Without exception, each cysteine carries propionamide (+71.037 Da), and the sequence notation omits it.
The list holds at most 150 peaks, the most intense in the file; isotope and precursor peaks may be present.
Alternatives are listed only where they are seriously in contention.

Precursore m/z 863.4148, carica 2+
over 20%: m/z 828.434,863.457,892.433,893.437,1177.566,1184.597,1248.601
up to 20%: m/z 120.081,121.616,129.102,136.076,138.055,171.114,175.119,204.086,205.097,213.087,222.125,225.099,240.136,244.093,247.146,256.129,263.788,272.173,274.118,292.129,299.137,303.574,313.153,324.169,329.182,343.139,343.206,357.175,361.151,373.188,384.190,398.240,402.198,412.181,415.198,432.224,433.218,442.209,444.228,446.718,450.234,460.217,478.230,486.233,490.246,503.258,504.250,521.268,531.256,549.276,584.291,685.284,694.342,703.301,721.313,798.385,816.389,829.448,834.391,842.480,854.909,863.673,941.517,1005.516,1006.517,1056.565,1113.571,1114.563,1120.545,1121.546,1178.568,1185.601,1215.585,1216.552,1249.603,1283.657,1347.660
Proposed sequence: FGSSVAGDIPTGFM(+15.99)APR
Estimated confidence: 99%
Modifications: oxidation on M14 | Elemental formula: C76H116N20O24S | Calculated mass: 1724.8192 Da | Mass error: -2.4 ppm | Explained intensity: 72% | Backbone bonds with an ion: 13 of 16 | From protein: Solute carrier family 26 member 1 (SLC26A1, A0A3Q1M3P2) | Location: 459-475 | Organism: Bos taurus | Order not shown by the fragments: F1-G2, P10-T11, G12-F13
Peak annotations:
- F immonium, 120.081
- VA internal, 171.114
- y1, 175.119
- b2, 205.097
- AGD internal, 244.093
- PTG internal, 256.129
- y2, 272.173
- b3-H2O, 274.118
- b3, 292.129
- y3, 343.206
- AGDI internal, 357.175
- b4-H2O, 361.151
- y8²⁺, 446.718
- a5, 450.234
- b5-H2O, 460.217
- b5, 478.230
- y4, 490.246
- y9²⁺, 503.258
- b6-H2O, 531.256
- y6, 694.342
- b8-H2O, 703.301
- b8, 721.313
- b9-H2O, 816.389
- y8-CH4SO, 828.434
- b9, 834.391
- parent-NH3²⁺, 854.909
- y8, 892.433
- y8 M+1, 893.437
- y9-CH4SO, 941.517
- y9, 1005.516
- y9 M+1, 1006.517
- y11-CH4SO, 1113.571
- y10, 1120.545
- y10 M+1, 1121.546
- y11, 1177.566
- y11 M+1, 1178.568
- y12-CH4SO, 1184.597
- y12-CH4SO M+1, 1185.601
- y12, 1248.601
- y12 M+1, 1249.603
- y13, 1347.660

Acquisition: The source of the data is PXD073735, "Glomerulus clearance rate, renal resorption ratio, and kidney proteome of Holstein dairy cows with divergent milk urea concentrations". The specimen is from Bos taurus. Recorded for this sample: strain: German Holstein; material: kidney cortex and medulla; medium: total mixed ration, 15% crude protein. Protein cleavage by trypsin. Recorded on Q Exactive HF.